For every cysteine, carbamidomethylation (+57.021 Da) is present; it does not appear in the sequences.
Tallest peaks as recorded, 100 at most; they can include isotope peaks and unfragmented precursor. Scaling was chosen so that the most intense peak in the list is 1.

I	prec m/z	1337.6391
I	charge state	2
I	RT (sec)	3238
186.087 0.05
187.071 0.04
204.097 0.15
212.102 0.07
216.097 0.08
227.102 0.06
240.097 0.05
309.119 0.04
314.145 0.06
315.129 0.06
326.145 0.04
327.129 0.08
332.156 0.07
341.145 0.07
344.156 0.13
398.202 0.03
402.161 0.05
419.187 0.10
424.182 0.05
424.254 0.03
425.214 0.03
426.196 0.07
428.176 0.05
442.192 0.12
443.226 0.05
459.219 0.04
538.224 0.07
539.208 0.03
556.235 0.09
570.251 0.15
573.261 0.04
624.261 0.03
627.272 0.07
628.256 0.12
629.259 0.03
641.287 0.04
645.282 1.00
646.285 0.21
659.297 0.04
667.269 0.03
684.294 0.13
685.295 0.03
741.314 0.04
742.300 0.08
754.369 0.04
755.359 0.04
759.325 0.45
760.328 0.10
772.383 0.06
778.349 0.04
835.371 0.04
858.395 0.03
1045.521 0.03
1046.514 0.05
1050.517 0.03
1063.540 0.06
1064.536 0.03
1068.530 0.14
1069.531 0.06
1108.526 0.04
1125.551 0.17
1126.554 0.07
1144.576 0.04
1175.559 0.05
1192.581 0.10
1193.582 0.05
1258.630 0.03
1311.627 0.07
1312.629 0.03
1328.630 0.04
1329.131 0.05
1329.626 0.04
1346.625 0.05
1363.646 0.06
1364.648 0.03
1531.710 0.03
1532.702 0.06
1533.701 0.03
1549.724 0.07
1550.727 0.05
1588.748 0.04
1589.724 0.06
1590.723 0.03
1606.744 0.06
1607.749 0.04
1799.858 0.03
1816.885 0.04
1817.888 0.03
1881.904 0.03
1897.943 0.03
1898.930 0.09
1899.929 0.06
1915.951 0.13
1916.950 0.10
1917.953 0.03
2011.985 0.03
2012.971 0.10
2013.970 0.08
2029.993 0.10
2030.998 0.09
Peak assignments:
m/z 186.087: y_2-H2O
m/z 187.071: y_2-NH3
m/z 204.097: y_2
m/z 212.102: int. NP
m/z 216.097: b_2
m/z 227.102: int. PE
m/z 314.145: y_3-H2O
m/z 315.129: y_3-NH3
m/z 326.145: b_3-H2O
m/z 327.129: b_3-NH3
m/z 332.156: y_3
m/z 341.145: int. NPE
m/z 344.156: b_3
m/z 402.161: y_4-NH3
m/z 419.187: y_4
m/z 424.254: int. PLVN
m/z 425.214: b_4-H2O
m/z 426.196: b_4-NH3
m/z 428.176: int. NPES
m/z 442.192: int. PESQ
m/z 443.226: b_4
m/z 570.251: int. PESQQ
m/z 627.272: y_6-H2O
m/z 628.256: y_6-NH3
m/z 629.259: y_6-NH3 isotope
m/z 641.287: b_6-H2O
m/z 645.282: y_6
m/z 646.285: y_6 isotope
m/z 659.297: b_6
m/z 741.314: y_7-H2O
m/z 742.300: y_7-NH3
m/z 754.369: b_7-H2O
m/z 755.359: b_7-NH3
m/z 759.325: y_7
m/z 760.328: y_7 isotope
m/z 772.383: b_7
m/z 858.395: y_8
m/z 1045.521: b_9-H2O
m/z 1046.514: b_9-NH3
m/z 1050.517: y_10-H2O
m/z 1063.540: b_9
m/z 1064.536: b_9 isotope
m/z 1068.530: y_10
m/z 1069.531: y_10 isotope
m/z 1108.526: y_11-NH3
m/z 1125.551: y_11
m/z 1126.554: y_11 isotope
m/z 1175.559: b_10-NH3
m/z 1192.581: b_10
m/z 1193.582: b_10 isotope
m/z 1311.627: y_12
m/z 1312.629: y_12 isotope
m/z 1328.630: p-H2O++
m/z 1329.131: p-H2O++ isotope
m/z 1329.626: p-H2O++ 2nd isotope
m/z 1346.625: b_12-NH3
m/z 1363.646: b_12
m/z 1364.648: b_12 isotope
m/z 1531.710: b_13-H2O
m/z 1532.702: b_13-NH3
m/z 1533.701: b_13-NH3 isotope
m/z 1549.724: b_13
m/z 1550.727: b_13 isotope
m/z 1588.748: b_14-H2O
m/z 1589.724: b_14-NH3
m/z 1590.723: b_14-NH3 isotope
m/z 1606.744: b_14
m/z 1607.749: b_14 isotope
m/z 1799.858: b_16-NH3
m/z 1816.885: b_16
m/z 1817.888: b_16 isotope
m/z 1897.943: b_17-H2O
m/z 1898.930: b_17-NH3
m/z 1899.929: b_17-NH3 isotope
m/z 1915.951: b_17
m/z 1916.950: b_17 isotope
m/z 1917.953: b_17 2nd isotope
m/z 2011.985: b_18-H2O
m/z 2012.971: b_18-NH3
m/z 2013.970: b_18-NH3 isotope
m/z 2029.993: b_18
m/z 2030.998: b_18 isotope
Candidates, best first:
1) QSQVSELKYEGNWGPLVNPESQQG, probability 0.99
Monoisotopic mass: 2673.2671 Da
Taxon: Glycine max
Precursor neutral mass: 2673.264 Da
Cleavage: one end was not made by the enzyme
Residues the ladder does not order: Q1-S2, S5-E6, K8-Y9, G11-N12, P15-L16, P19-E20, Q23-G24

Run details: The proteins underwent trypsin digestion. The peptide ions were fragmented by HCD; the mass spectrometer was Orbitrap Exploris 480.